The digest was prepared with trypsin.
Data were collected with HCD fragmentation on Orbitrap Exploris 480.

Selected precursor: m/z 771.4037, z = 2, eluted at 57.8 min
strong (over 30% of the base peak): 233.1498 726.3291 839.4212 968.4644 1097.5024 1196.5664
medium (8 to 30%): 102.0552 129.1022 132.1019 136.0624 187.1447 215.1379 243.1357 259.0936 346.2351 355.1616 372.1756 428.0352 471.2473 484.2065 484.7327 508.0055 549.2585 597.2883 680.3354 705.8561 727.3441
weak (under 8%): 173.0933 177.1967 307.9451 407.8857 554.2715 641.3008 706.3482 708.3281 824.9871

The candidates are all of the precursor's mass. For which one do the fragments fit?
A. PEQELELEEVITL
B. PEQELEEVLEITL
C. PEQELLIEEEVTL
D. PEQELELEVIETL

The peptide is PEQELELEEVITL (A). Count the b and y ions that match: 11 for A, 8 for B, 5 for C and 8 for D.

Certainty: 0.99
Labelled peaks: 1097.5024 [b9]; 233.1498 [y2]; 726.3291 [b6]; 1196.5664 [b10]; 839.4212 [b7]; 968.4644 [b8]; 215.1379 [y2-H2O]; 597.2883 [b5]; 484.2065 [b4]; 102.0552 [immonium E]; 372.1756 [internal ELE]; 355.1616 [b3]; 259.0936 [internal EE]; 346.2351 [y3]; 243.1357 [internal EL]; 132.1019 [y1]; 471.2473 [internal LEEV]; 708.3281 [b6-H2O]